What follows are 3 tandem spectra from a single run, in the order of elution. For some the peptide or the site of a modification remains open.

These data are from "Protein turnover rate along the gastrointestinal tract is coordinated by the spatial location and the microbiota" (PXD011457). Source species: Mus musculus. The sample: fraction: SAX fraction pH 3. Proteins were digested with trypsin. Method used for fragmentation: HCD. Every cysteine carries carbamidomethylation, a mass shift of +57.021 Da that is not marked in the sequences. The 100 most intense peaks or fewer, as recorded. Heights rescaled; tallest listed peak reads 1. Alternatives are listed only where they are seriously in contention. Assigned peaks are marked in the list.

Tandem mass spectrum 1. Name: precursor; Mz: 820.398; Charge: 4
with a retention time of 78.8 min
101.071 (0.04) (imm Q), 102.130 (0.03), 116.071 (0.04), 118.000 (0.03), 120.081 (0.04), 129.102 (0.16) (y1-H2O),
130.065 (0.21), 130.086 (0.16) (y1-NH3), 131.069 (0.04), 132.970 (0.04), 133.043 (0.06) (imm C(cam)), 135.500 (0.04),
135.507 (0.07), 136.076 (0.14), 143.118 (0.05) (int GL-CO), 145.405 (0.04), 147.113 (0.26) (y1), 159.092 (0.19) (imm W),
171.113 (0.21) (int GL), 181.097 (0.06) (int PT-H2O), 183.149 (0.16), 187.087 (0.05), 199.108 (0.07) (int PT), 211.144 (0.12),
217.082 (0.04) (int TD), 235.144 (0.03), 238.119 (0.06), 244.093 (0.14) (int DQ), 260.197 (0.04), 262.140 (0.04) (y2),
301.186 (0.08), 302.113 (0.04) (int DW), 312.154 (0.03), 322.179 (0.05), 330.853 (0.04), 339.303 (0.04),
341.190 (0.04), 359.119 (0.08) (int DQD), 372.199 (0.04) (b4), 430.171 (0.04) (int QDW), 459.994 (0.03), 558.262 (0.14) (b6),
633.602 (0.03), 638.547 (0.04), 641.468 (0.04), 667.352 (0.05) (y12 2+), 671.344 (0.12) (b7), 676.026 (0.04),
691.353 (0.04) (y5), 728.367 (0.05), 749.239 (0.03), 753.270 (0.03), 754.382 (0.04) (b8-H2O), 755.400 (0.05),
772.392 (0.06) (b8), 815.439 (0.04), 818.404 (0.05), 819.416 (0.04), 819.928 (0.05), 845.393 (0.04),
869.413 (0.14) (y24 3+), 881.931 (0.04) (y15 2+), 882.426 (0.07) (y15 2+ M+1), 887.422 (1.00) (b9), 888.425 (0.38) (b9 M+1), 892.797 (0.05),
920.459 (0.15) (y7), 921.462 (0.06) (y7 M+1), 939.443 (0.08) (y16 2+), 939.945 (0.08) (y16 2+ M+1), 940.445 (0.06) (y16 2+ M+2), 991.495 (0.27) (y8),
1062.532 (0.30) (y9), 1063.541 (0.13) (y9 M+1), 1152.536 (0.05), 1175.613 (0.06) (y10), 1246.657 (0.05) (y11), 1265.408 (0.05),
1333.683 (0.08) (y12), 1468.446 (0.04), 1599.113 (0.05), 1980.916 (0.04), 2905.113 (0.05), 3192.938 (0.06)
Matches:
* SGARGELTDPTGSGLDQDWSAIAATQCRLDK with an M+2 precursor (secure, 99%)
Organism: Mus musculus | Precursor neutral mass: 3277.563 Da (M+2 peak)

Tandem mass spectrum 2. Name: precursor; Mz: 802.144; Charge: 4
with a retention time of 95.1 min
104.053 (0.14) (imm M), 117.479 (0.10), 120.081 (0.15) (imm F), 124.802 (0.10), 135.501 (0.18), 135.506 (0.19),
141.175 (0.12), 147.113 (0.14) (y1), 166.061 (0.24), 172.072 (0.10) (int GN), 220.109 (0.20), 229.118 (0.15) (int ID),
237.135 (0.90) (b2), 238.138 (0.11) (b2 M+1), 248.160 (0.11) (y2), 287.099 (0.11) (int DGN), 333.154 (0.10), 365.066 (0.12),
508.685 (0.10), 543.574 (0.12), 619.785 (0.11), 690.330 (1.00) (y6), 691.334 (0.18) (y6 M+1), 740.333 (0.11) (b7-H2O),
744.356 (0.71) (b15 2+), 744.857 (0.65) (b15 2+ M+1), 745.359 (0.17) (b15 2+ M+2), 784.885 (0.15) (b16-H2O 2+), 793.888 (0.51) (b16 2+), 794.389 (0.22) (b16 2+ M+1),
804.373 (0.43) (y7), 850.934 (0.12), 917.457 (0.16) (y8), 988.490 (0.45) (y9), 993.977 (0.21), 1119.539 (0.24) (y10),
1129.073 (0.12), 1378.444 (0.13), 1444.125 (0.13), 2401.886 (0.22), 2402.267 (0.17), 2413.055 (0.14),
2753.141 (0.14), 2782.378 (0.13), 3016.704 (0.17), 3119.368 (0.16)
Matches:
* VHSDFTAAATRGAMAVIDGNVMAINPSEETK with an M+2 precursor (favoured, 75%)
* VHSDFTAAATRGAMAVIDGN[Deamidated]VMAINPSEETK with an M+1 precursor (outside chance, 15%)
The 1 Da shift has two readings: isotope or deamidation.
Organism: Mus musculus | Precursor neutral mass: 3204.547 Da (M+2 peak)

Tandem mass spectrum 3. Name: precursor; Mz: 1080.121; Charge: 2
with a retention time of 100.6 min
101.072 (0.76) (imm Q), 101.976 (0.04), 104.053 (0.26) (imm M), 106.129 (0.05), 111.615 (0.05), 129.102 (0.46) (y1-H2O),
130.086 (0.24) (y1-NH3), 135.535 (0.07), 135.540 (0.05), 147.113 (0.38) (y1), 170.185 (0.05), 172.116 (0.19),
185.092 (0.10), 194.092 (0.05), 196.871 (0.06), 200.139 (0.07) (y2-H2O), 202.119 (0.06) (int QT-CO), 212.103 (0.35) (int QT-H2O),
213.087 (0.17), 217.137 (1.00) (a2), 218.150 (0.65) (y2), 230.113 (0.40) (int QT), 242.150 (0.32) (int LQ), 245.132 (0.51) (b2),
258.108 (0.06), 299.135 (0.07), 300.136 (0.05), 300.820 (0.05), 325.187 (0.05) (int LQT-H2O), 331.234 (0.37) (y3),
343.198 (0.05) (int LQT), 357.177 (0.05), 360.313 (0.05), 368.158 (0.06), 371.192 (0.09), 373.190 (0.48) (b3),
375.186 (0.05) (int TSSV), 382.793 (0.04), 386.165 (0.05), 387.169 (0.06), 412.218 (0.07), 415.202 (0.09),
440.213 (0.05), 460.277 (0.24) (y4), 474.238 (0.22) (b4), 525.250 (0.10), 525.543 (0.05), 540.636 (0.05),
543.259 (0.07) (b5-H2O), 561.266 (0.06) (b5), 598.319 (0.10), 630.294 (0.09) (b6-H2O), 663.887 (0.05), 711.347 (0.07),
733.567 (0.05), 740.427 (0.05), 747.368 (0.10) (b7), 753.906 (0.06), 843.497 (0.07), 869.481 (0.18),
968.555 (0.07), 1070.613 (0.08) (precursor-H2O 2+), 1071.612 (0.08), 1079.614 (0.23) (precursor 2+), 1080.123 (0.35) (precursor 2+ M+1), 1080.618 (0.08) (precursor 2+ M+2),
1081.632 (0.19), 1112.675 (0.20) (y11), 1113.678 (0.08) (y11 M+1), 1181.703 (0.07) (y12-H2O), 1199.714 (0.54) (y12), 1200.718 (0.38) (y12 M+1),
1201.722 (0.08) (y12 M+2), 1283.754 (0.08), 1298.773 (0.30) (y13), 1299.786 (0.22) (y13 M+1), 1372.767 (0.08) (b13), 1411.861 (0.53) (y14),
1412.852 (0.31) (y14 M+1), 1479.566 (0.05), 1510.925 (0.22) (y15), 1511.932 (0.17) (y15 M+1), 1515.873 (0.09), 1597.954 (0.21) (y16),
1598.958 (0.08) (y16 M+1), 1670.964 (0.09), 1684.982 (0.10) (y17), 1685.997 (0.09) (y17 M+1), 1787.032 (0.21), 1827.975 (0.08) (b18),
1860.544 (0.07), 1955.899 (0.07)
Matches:
* MLQTSSVLVSGLRGLGVEIAK with an M+1 precursor (secure, 99%)
Organism: Mus musculus | Precursor neutral mass: 2158.227 Da (M+1 peak)